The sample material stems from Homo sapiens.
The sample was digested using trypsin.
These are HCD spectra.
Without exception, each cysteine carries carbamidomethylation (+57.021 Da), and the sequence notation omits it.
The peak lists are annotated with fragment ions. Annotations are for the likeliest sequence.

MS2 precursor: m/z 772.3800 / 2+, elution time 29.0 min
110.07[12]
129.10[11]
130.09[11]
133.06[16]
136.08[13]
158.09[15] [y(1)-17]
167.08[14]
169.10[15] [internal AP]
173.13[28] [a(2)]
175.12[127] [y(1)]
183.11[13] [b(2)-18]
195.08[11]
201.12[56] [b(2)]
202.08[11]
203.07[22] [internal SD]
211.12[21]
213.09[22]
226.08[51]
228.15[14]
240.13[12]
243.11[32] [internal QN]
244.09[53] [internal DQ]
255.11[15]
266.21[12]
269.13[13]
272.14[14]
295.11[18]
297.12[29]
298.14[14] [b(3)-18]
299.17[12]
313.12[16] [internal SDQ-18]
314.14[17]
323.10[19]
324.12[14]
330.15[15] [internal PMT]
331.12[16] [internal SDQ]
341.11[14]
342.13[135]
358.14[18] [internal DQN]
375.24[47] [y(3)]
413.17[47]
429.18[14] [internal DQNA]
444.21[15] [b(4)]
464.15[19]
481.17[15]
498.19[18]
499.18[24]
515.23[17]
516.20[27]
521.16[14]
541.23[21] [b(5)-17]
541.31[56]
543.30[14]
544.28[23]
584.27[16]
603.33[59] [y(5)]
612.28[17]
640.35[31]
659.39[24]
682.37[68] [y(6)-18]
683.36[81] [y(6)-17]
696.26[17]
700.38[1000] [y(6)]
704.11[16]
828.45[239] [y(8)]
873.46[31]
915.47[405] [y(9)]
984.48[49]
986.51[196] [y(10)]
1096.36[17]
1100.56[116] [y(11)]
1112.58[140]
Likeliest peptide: ISDQNASGAPPMTVR
Confidence: 99%
Modifications: none
Molecular formula: C63H106N20O23S
Bonds covered: 9 of 14
Protein match: TBC1 domain family member 22B (TBC1D22B, Q9NU19)
Precursor neutral mass: 1542.745 Da